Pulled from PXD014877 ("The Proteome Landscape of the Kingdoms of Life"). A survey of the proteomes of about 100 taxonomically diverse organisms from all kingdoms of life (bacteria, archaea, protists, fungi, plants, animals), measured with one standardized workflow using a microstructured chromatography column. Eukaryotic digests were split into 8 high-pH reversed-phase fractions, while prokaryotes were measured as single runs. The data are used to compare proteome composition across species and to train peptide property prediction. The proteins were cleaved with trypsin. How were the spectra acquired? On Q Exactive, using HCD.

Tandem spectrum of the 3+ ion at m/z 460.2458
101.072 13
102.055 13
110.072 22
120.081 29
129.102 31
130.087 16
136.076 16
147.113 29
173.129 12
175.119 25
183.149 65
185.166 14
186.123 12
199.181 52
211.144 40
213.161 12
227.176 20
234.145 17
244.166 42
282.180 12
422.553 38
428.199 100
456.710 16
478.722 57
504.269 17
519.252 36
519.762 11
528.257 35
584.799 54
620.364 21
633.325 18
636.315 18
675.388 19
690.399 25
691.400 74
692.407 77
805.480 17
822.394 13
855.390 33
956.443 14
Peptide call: LPLVTPH(cam)TQC(cam)R (confidence 70%) or something unlisted (confidence 30%)
Interpreted peaks:
y6++: 428.199
a2: 183.149
y7++: 478.722
y9++: 584.799
b2: 211.144
y10+++: 422.553
y8-H2O++: 519.252
y8++: 528.257
y6: 855.390
y1: 175.119
imm(H): 110.072
y10++: 633.325
y7: 956.443
internal LV-CO: 185.166
imm(Q): 101.072
internal LV: 213.161